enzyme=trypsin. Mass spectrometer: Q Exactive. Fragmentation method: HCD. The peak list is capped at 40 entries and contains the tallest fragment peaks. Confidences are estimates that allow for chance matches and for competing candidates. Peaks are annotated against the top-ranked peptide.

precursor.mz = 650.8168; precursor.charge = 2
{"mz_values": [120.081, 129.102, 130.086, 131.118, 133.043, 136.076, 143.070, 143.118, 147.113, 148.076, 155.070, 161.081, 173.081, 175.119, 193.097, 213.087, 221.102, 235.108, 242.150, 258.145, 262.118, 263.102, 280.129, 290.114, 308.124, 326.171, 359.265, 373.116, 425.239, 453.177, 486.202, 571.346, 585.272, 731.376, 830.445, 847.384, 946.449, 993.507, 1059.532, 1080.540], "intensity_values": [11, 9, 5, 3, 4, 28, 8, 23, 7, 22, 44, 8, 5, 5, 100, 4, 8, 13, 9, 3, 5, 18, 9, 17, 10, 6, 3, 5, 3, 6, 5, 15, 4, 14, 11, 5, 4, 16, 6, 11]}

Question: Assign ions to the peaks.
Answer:
y1: 147.11
y3: 359.27
y5: 571.35
y6: 731.38
y7: 830.45
y8: 993.51
y9: 1080.54
b2: 308.12
y1-H2O: 129.10
y1-NH3: 130.09
b2-H2O: 290.11
b3-H2O: 453.18
a1: 193.10
a2: 280.13
int(PD): 213.09
int(PDL): 326.17
int(C(cam)PD): 373.12
int(PDLV): 425.24
int(C(cam)PDL): 486.20
immonium C(cam): 133.04
immonium Y: 136.08

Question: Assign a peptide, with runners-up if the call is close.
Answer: (cam)-YSYVC(cam)PDLVK (high)

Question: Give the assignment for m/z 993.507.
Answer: The ion at m/z 993.507 is y8, corresponding to the last 8 residues (YVCPDLVK), charge 1+.